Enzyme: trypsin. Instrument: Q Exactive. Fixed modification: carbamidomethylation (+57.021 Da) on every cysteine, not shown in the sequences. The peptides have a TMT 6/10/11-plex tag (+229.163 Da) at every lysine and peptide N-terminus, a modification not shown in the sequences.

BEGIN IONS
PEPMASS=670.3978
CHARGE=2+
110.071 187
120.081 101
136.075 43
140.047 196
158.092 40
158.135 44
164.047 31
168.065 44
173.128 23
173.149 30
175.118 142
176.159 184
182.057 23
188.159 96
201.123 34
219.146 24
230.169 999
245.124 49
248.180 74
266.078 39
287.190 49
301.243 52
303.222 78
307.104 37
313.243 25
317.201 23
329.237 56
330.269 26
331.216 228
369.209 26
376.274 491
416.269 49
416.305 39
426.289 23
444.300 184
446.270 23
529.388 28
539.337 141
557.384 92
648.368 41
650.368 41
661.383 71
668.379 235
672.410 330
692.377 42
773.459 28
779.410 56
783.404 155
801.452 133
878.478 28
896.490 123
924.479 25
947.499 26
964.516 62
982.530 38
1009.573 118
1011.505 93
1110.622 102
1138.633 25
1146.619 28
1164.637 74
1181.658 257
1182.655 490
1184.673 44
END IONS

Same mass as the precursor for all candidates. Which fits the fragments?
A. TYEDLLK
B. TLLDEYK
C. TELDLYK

Answer: B
Matching the b and y ions to the spectrum gives 4 for A, 12 for B and 6 for C.

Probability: 99%
Fragment assignments:
| m/z | ion |
|---|---|
| 376.274 | y1 |
| 539.337 | y2 |
| 668.379 | y3 |
| 783.404 | y4 |
| 896.490 | y5 |
| 1009.573 | y6 |
| 331.216 | b1 |
| 444.300 | b2 |
| 557.384 | b3 |
| 672.410 | b4 |
| 801.452 | b5 |
| 964.516 | b6 |
| 650.368 | y3-H2O |
| 878.478 | y5-H2O |
| 426.289 | b2-H2O |
| 303.222 | a1 |
| 416.305 | a2 |
| 529.388 | a3 |
| 773.459 | a5 |
| 661.383 | precursor-H2O++ |
| 136.075 | imm Y |
| 230.169 | cleaved tag |